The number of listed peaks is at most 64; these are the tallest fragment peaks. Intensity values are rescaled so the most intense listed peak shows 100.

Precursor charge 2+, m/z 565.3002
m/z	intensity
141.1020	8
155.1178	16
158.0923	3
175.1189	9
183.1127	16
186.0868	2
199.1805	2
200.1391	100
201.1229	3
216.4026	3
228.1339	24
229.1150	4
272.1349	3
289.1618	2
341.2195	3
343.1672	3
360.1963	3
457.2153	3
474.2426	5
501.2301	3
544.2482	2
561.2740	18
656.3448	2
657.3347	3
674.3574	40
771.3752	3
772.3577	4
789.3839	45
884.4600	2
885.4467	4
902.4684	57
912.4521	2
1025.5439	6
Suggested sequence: NIIDLSNANR
Reliability: very high, 99%
Mods: none | Formula: C46H80N16O17 | Calculated monoisotopic mass: 1128.5887 Da | Mass error: -2.6 ppm | Bond coverage: 8 of 9 | Precursor neutral mass: 1128.586 Da | Residues whose order the peaks leave open: N1-I2
Marked peaks:
  175.1189 y1
  289.1618 y2
  360.1963 y3
  474.2426 y4
  561.2740 y5
  674.3574 y6
  789.3839 y7
  902.4684 y8
  228.1339 b2
  341.2195 b3
  158.0923 y1-17
  272.1349 y2-17
  457.2153 y4-17
  544.2482 y5-17
  656.3448 y6-18
  657.3347 y6-17
  771.3752 y7-18
  772.3577 y7-17
  884.4600 y8-18
  885.4467 y8-17
  200.1391 a2
  183.1127 internal LS-18
  186.0868 internal NA
  201.1229 internal LS

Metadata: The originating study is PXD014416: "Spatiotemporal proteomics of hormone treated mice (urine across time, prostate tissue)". The specimen is from Mus musculus. Conditions of this sample: material: urine; treatment: untreated (before hormone pellet); time: 0 weeks. Digestion: trypsin. The peptide ions were fragmented by HCD; the mass spectrometer was Q Exactive.